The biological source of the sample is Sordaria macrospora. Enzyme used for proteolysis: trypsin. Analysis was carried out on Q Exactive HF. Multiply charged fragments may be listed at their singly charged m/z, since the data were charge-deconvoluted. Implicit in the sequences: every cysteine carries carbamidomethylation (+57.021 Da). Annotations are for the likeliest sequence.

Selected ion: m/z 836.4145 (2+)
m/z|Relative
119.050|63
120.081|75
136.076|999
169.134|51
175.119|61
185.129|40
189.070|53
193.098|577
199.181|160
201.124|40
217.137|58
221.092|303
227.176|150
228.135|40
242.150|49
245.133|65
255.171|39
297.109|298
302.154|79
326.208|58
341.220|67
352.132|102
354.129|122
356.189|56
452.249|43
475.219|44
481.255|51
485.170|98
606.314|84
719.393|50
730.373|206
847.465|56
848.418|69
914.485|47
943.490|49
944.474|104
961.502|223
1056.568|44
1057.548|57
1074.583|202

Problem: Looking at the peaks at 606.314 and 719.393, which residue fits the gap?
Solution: The interval measures 113.079 and matches leucine or isoleucine (L/I), residue mass 113.084.

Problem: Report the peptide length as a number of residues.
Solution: 14 residues long.

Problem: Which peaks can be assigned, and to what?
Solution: imm Y = 136.076, internal GY-CO = 193.098, internal GY = 221.092, y2 = 297.109, b8 = 961.502, b9 = 1074.583, a2 = 199.181, b2 = 227.176, y3 = 354.129, b8-NH3 = 944.474, internal MGY = 352.132, y4 = 485.170, b5 = 606.314, internal LMG = 302.154, internal NIL = 341.220, internal LM = 245.133, internal LM-CO = 217.137, b9-NH3 = 1057.548, b7 = 847.465, internal MG = 189.070, b6 = 719.393, internal LQ = 242.150, b8-H2O = 943.490, b9-H2O = 1056.568, internal NI = 228.135

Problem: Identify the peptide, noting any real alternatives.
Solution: LLYDTLQNILMGYD
Match confidence: almost certain